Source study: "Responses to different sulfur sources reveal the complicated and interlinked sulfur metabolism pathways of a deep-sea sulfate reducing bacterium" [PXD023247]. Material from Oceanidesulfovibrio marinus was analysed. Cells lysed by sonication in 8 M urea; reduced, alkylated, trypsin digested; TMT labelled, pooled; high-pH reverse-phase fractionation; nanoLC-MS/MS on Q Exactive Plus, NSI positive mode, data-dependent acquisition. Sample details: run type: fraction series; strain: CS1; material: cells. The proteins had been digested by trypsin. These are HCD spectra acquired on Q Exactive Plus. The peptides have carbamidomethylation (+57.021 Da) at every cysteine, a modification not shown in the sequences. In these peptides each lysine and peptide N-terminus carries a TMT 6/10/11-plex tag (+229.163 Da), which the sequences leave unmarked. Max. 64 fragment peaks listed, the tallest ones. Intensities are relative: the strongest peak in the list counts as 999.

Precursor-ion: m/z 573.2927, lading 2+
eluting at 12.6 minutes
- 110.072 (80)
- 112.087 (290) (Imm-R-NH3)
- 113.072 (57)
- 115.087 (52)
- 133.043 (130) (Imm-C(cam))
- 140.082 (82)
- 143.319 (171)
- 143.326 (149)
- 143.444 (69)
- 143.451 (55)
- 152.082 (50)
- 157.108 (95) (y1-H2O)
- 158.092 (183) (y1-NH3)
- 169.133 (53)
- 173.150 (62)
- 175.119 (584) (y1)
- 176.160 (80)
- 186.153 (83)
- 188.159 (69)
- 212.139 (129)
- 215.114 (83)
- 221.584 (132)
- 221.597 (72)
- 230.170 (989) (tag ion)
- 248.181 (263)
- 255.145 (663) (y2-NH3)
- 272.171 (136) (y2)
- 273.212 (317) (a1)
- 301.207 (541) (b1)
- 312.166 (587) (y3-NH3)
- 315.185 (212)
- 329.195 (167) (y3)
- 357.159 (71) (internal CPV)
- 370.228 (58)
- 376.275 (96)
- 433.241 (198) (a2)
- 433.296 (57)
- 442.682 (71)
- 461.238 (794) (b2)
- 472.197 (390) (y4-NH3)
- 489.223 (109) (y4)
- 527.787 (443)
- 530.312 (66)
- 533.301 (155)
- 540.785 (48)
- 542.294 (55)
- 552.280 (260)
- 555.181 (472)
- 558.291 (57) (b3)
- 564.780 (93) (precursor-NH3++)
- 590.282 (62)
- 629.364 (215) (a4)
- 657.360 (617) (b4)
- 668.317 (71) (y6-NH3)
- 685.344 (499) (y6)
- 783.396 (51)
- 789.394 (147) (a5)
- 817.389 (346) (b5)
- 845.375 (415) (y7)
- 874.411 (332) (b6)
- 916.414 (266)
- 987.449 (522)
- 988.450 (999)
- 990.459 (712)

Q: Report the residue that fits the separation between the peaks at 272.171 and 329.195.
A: Peak-to-peak difference 57.024; matches glycine (G), residue mass 57.021.

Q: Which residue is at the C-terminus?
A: Arginine, symbol R.

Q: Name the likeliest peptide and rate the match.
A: ACPVCGPR - 99%

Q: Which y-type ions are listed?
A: y1, y2, y3, y4, y6 and y7.

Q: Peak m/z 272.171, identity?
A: The ion at m/z 272.171 is y2, corresponding to the last 2 residues (PR), charge 1+.

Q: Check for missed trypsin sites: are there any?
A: Missed cleavages: none.